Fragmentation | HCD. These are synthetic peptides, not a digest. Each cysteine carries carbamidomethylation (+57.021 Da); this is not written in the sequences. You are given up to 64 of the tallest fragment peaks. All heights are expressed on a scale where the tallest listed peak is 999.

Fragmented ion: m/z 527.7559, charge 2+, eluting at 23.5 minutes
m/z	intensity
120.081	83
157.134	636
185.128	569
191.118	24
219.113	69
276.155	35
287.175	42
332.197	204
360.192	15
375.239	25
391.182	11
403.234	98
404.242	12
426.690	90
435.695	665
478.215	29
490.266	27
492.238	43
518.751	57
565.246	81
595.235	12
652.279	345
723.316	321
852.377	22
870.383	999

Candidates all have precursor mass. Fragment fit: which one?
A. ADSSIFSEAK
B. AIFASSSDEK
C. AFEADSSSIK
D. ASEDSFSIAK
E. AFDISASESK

Choice B, AIFASSSDEK.

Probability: 99%
Identified fragments: 120.081 [imm. F], 157.134 [a2+], 185.128 [b2+], 191.118 [int. FA-CO], 219.113 [int. FA], 276.155 [y2+], 332.197 [b3+], 375.239 [a4+], 391.182 [y3+], 403.234 [b4+], 426.690 [y8-H2O++], 435.695 [y8++], 478.215 [y4+], 490.266 [b5+], 492.238 [y9++], 518.751 [precursor-H2O++], 565.246 [y5+], 652.279 [y6+], 723.316 [y7+], 852.377 [y8-H2O+], 870.383 [y8+]